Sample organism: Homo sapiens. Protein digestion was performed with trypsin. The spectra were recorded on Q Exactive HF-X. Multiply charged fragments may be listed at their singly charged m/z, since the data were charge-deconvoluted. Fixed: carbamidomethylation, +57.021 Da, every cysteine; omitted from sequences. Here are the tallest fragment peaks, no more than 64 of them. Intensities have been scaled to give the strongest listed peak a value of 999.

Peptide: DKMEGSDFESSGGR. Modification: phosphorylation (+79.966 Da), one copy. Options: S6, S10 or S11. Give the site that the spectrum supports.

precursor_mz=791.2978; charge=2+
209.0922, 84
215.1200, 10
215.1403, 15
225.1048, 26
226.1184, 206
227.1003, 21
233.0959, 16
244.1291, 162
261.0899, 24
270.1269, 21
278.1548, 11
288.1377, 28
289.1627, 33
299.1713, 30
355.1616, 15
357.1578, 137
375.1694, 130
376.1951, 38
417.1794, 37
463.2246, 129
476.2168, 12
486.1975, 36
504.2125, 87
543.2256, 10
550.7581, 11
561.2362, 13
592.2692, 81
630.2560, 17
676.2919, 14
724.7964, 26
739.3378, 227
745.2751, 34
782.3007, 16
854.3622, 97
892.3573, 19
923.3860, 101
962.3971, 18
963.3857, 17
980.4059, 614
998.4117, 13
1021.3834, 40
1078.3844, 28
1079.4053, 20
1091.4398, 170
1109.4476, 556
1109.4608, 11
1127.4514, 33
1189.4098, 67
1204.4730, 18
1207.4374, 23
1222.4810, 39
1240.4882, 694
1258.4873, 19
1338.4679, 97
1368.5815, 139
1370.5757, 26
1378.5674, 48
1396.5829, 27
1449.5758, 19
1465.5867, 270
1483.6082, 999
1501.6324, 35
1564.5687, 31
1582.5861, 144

The modification is assigned to S6: DKMEGS[+79.9663]DFESSGGR. ion(s): y(5) at 463.2246, y(7) at 739.3378 and y(8) at 854.3622 | fits: S6 | does not fit: S10. Fits S6, not S11: y(5) at 463.2246, y(7) at 739.3378 and y(8) at 854.3622.

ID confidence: 99%
Peak identities:
| m/z | ion |
|---|---|
| 289.1627 | y(3) |
| 376.1951 | y(4) |
| 463.2246 | y(5) |
| 592.2692 | y(6) |
| 739.3378 | y(7) |
| 854.3622 | y(8) |
| 1078.3844 | y(10) |
| 1207.4374 | y(11) |
| 1338.4679 | y(12) |
| 244.1291 | b(2) |
| 375.1694 | b(3) |
| 504.2125 | b(4) |
| 561.2362 | b(5) |
| 923.3860 | y(9)-H3PO4 |
| 980.4059 | y(10)-H3PO4 |
| 1109.4476 | y(11)-H3PO4 |
| 1189.4098 | y(11)-H2O |
| 1240.4882 | y(12)-H3PO4 |
| 1368.5815 | y(13)-H3PO4 |
| 226.1184 | b(2)-H2O |
| 227.1003 | b(2)-NH3 |
| 357.1578 | b(3)-H2O |
| 486.1975 | b(4)-H2O |
| 543.2256 | b(5)-H2O |
| 630.2560 | b(6)-H3PO4 |
| 745.2751 | b(7)-H3PO4 |
| 892.3573 | b(8)-H3PO4 |
| 1021.3834 | b(9)-H3PO4 |
| 476.2168 | a(4) |
| 782.3007 | precursor-H2O^2+ |
| 233.0959 | internal ME-CO |
| 261.0899 | internal ME |